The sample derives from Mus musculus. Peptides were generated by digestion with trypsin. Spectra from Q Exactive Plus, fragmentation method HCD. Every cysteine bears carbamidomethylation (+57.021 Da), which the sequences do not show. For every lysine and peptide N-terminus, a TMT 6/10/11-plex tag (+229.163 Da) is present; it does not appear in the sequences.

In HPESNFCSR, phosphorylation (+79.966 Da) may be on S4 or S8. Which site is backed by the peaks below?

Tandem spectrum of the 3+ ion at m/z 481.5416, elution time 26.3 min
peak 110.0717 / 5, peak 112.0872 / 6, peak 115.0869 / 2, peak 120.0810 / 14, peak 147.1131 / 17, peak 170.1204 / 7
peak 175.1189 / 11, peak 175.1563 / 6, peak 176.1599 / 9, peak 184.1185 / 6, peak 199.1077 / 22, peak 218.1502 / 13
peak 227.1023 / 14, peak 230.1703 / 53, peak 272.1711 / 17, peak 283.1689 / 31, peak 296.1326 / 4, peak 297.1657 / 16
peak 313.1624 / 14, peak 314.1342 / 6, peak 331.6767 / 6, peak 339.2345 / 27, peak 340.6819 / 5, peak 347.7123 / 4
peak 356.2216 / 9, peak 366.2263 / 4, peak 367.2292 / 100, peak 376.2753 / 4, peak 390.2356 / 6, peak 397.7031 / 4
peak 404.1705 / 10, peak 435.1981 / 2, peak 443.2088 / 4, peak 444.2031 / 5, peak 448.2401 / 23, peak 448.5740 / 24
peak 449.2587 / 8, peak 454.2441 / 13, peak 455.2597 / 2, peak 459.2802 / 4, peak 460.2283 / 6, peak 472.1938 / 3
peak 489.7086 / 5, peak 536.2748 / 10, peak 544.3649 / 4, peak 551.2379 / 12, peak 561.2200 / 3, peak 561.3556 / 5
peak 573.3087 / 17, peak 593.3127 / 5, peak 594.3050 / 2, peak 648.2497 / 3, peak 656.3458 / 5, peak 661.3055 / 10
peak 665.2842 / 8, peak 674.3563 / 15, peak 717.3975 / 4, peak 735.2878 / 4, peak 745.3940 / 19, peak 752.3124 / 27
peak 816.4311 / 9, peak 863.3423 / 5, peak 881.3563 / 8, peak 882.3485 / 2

On the basis of b4^2 at 340.6819 and b5^2 at 397.7031, the site that fits is S8, not S4. Site assignment: S8 (HPESNFCS(ph)R).

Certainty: 99%
Matched peaks: {"110.0717": "H immonium", "112.0872": "R-17 immonium", "120.0810": "F immonium", "175.1189": "y1", "184.1185": "b1^2", "230.1703": "whole tag", "297.1657": "b3^2", "314.1342": "int(PES)", "331.6767": "b4-18^2", "339.2345": "a1", "340.6819": "b4^2", "367.2292": "b1", "397.7031": "b5^2", "404.1705": "y3-98", "489.7086": "y8-98^2", "551.2379": "y4-98", "665.2842": "y5-98", "752.3124": "y6-98", "881.3563": "y7-98"}